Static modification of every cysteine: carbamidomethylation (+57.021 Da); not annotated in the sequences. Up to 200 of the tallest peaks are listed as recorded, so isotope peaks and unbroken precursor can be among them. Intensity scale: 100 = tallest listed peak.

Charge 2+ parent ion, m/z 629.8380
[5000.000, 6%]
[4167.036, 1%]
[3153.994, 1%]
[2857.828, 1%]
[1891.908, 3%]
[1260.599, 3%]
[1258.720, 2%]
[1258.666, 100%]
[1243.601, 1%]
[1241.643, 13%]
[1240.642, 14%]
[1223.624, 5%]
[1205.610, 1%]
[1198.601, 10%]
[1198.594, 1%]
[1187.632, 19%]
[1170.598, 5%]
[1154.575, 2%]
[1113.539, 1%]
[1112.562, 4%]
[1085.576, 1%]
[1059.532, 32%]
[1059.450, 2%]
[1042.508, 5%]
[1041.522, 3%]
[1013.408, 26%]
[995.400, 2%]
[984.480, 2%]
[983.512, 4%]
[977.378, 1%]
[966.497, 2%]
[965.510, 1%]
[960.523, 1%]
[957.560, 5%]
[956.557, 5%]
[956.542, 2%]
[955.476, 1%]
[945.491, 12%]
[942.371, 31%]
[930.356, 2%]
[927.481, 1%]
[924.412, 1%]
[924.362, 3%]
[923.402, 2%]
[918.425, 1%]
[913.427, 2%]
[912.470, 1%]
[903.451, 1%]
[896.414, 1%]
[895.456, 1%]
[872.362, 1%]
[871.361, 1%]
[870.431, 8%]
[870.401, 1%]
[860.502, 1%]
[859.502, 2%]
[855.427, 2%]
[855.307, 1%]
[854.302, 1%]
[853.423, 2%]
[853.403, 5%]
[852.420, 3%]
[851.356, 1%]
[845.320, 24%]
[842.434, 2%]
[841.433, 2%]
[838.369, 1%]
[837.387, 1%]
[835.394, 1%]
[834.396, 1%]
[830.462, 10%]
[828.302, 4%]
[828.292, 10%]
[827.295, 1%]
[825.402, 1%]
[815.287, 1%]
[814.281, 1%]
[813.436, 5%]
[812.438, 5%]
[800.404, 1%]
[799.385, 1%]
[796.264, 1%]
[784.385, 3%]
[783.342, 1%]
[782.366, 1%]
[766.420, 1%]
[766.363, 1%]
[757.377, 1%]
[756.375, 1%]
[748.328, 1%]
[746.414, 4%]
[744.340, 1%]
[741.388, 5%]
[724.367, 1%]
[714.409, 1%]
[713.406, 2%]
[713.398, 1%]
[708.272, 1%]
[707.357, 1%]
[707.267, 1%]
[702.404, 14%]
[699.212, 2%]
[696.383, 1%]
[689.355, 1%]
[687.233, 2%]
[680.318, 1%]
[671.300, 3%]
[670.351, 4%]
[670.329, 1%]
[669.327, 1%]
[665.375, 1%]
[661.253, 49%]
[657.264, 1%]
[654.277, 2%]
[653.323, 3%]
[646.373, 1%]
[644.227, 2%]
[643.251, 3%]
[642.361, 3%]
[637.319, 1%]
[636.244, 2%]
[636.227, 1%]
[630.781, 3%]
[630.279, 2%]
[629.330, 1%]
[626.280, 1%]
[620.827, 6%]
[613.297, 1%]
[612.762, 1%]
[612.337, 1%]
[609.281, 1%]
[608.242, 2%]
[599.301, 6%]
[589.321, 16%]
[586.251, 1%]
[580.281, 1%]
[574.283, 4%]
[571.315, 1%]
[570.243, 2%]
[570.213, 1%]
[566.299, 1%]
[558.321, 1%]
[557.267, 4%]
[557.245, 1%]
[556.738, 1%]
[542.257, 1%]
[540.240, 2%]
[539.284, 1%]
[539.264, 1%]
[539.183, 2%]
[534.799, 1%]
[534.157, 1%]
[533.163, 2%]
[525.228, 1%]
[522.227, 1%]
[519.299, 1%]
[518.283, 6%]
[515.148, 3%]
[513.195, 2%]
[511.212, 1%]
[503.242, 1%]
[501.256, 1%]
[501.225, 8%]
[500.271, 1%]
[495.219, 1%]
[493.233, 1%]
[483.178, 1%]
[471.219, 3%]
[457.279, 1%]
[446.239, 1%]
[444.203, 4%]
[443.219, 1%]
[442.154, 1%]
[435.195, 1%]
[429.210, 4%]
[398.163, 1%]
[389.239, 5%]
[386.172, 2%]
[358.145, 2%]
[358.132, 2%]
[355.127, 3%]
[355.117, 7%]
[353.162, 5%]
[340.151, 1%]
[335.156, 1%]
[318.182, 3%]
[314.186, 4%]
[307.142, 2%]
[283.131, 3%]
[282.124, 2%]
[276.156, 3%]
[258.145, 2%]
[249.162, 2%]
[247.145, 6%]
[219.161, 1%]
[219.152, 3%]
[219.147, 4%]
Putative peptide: AKNDQLAELEK
Estimated confidence: high, 99%
Other candidates: none in contention
Mods: none
Calculated monoisotopic mass: 1257.6565 Da
Mass error: +3.9 ppm
Bonds covered: 10 of 10
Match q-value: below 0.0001
Order not fixed by the main ion series: none
Fragment assignments:
- y2-H2O, 258.145
- y2, 276.156
- b3, 314.186
- y3, 389.239
- b4, 429.210
- NDQL internal, 471.219
- y4-H2O, 500.271
- y4-NH3, 501.256
- y4, 518.283
- b5-H2O, 539.264
- b5-NH3, 540.240
- b5, 557.267
- y5-H2O, 571.315
- y5, 589.321
- p-H2O 2+, 620.827
- a6, 642.361
- b6-NH3, 653.323
- b6, 670.351
- y6, 702.404
- a7, 713.398
- b7-NH3, 724.367
- b7, 741.388
- y7, 830.462
- a8, 842.434
- b8-H2O, 852.420
- b8-NH3, 853.403
- b8-H2O iso1, 853.423
- b8, 870.431
- y8-H2O, 927.481
- y8, 945.491
- b9-H2O, 965.510
- b9-NH3, 966.497
- b9, 983.512
- y9-H2O, 1041.522
- y9-NH3, 1042.508
- y9, 1059.532
- b10, 1112.562
- y10-NH3, 1170.598
- y10, 1187.632
- p, 1258.666

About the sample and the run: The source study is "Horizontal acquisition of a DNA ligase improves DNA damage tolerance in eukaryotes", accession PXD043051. The sample derives from Adineta vaga. Recorded for this sample: material: whole animal soluble protein extract. The sample was digested using trypsin. Tandem mass spectra were obtained on timsTOF Pro.